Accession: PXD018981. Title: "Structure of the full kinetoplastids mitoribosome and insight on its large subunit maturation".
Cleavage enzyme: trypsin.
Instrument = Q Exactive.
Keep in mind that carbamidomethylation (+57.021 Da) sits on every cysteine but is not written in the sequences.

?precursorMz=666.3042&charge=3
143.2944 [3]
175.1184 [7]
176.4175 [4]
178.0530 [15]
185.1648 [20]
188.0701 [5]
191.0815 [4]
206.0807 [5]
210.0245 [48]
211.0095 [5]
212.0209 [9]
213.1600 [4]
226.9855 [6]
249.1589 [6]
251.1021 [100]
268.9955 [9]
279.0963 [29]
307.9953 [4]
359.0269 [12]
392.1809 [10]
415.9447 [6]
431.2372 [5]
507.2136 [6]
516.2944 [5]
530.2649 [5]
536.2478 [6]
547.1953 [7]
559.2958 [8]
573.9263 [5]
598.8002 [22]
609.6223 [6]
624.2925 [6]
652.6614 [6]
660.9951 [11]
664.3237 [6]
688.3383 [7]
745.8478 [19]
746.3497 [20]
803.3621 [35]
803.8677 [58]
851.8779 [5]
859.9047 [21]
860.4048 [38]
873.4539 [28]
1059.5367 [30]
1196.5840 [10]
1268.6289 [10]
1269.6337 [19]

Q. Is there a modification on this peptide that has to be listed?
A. No, nothing to report.

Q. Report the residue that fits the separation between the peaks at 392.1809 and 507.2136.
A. The spacing of 115.0327 matches aspartate (D), whose residue mass is 115.0269.

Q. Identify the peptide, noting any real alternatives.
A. DYIDYMHWGKEQGQAR - confident

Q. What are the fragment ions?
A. 175.1184 is y(1) | 251.1021 is a(2) | 279.0963 is b(2) | 392.1809 is b(3) | 431.2372 is y(4) | 507.2136 is b(4) | 530.2649 is y(9)²⁺ | 547.1953 is internal DYMH | 559.2958 is y(5) | 598.8002 is y(10)²⁺ | 664.3237 is y(11)²⁺ | 688.3383 is y(6) | 745.8478 is y(12)²⁺ | 746.3497 is y(12)²⁺ 13C | 803.3621 is y(13)²⁺ | 803.8677 is y(13)²⁺ 13C | 859.9047 is y(14)²⁺ | 860.4048 is y(14)²⁺ 13C | 873.4539 is y(8) | 1059.5367 is y(9) | 1196.5840 is y(10)